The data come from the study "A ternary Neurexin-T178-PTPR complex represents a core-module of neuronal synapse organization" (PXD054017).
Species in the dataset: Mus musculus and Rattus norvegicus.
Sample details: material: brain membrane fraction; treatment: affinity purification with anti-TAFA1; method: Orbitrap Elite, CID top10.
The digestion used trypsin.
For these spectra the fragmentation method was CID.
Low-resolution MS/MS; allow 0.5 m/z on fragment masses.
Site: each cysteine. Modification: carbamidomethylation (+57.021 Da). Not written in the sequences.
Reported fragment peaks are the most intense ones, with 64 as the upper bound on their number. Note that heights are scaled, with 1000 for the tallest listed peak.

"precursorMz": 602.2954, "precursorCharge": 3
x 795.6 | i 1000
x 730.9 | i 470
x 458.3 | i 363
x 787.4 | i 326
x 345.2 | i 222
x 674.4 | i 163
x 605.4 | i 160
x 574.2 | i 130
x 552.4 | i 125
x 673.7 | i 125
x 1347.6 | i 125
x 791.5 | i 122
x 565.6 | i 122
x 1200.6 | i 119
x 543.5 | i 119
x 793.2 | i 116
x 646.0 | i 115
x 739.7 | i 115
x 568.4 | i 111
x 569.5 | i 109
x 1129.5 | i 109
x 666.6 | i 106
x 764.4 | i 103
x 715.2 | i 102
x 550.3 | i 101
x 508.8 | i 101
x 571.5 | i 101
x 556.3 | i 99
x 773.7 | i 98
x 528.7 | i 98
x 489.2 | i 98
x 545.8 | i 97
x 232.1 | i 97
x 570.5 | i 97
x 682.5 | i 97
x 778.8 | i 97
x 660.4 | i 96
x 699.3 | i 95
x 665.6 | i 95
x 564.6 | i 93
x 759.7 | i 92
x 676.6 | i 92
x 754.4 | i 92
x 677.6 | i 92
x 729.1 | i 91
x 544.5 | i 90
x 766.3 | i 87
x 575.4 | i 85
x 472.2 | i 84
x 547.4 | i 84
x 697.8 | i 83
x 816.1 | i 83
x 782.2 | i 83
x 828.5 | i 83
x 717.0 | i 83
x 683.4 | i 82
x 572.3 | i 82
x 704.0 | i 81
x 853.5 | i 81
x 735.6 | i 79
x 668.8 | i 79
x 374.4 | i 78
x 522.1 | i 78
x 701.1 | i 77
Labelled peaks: y2+ 232.1, y3+ 345.2, y4+ 458.3, y5+ 605.4, y7+ 791.5, y9++ 489.2, y15++ 782.2, b7+ 699.3, b11+ 1129.5, b12+ 1200.6, b13+ 1347.6, b13++ 674.4, b14++ 730.9, b15++ 787.4, b16++ 816.1, b11-H2O++ 556.3
ID: ELGNGDIEGEDAFLLGR (confidence 99%)
Mods: none
Elemental formula: C77H121N21O29
Calculated mass: 1803.8639 Da
Backbone bonds with an ion: 10 of 16
Observed mass: 1803.864 Da